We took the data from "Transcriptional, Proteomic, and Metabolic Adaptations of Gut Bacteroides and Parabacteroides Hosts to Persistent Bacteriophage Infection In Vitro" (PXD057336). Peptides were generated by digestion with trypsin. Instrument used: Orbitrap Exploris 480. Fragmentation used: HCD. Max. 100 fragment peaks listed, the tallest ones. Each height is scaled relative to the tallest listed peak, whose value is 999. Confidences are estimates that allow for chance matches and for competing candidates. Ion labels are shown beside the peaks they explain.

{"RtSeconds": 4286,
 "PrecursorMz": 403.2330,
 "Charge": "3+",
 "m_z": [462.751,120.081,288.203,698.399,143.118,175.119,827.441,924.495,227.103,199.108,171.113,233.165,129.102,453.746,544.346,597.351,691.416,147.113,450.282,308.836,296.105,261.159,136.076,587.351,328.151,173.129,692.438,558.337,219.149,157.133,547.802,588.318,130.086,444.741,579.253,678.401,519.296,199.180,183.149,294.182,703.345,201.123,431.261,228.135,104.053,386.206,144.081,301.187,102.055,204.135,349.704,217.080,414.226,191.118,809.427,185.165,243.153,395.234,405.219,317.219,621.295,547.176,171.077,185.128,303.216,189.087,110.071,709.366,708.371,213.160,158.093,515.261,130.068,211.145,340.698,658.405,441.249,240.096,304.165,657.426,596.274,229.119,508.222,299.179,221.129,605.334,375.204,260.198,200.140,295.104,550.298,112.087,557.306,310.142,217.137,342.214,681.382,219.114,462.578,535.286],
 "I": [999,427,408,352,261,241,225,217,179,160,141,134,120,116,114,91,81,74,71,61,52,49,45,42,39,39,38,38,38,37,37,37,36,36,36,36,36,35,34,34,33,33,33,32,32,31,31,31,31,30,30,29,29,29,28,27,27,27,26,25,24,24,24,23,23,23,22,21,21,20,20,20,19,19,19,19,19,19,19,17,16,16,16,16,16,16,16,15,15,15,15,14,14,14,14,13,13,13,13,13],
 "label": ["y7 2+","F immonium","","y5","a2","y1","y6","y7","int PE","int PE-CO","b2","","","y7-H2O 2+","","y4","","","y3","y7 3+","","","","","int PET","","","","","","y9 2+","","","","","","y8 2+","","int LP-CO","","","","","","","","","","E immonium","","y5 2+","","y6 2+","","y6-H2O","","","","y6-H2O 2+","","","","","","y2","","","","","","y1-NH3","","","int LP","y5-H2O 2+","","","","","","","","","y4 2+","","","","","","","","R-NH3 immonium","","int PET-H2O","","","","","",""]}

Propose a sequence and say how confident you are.
LGLPETFFKR (confidence 0.99)